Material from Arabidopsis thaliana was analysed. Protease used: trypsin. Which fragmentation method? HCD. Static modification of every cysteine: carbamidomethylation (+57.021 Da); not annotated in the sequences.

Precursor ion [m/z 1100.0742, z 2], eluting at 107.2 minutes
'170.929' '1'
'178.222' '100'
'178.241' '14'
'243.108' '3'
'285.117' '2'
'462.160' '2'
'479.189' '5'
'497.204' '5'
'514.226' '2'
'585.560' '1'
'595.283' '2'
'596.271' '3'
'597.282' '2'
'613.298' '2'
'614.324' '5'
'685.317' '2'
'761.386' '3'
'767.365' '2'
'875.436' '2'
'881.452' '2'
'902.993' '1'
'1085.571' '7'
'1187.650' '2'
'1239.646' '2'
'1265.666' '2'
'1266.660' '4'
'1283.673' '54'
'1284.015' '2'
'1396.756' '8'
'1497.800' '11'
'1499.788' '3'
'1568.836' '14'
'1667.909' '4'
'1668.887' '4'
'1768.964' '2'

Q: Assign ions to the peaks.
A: 614.324 is y5; 761.386 is y6; 875.436 is y7; 1085.571 is y9; 1283.673 is y11; 1396.756 is y12; 1497.800 is y13; 1568.836 is y14; 1667.909 is y15; 1768.964 is y16; 243.108 is b2; 1265.666 is y11-H2O; 514.226 is b5-H2O; 613.298 is b6-H2O; 685.317 is b7-NH3

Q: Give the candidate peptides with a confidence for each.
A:
* QNSTTVATLPTPLNFPEVNR: very high